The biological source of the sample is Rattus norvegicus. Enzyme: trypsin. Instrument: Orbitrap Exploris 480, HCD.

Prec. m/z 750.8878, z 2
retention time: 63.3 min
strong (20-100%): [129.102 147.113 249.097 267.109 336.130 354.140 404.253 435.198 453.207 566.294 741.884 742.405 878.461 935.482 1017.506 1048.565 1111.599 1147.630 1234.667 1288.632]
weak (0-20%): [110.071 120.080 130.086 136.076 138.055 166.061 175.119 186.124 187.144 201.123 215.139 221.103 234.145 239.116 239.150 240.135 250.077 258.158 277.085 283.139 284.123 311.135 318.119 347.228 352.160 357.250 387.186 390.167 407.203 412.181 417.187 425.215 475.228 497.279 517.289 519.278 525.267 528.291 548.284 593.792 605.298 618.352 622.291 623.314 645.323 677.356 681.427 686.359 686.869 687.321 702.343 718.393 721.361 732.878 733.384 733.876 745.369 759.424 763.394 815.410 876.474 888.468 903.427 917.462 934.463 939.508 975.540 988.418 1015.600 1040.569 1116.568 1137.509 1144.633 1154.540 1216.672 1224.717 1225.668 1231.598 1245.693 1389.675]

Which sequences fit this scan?
EHSVLGPYVDGLSK, very strong

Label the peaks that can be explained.
935.482 (y9), 267.109 (b2), 1234.667 (y12), 1048.565 (y10), 249.097 (b2-H2O), 435.198 (b4-H2O), 354.140 (b3), 336.130 (b3-H2O), 878.461 (y8), 741.884 (prec-H2O^2), 1147.630 (y11), 404.253 (y4), 147.113 (y1), 566.294 (b5), 129.102 (y1-H2O), 453.207 (b4), 136.076 (Y immonium), 686.359 (y13^2), 234.145 (y2), 110.071 (H immonium), 519.278 (y5), 548.284 (b5-H2O), 425.215 (a4), 623.314 (b6), 239.116 (a2), 917.462 (y9-H2O), 645.323 (PYVDGL internal), 763.394 (y7-H2O), 677.356 (y13-H2O^2), 605.298 (b6-H2O), 130.086 (y1-NH3), 347.228 (y3), 1154.540 (b11), 201.123 (LS internal)

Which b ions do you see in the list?
b2, b3, b4, b5, b6 and b11.

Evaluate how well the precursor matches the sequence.
The theoretical value, m/z 750.8883, yields a relative error of -0.6 ppm.

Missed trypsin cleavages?
Missed sites: 0.

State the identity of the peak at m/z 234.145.
m/z 234.145 corresponds to y2, i.e. the last 2 residues (SK), charge 1+.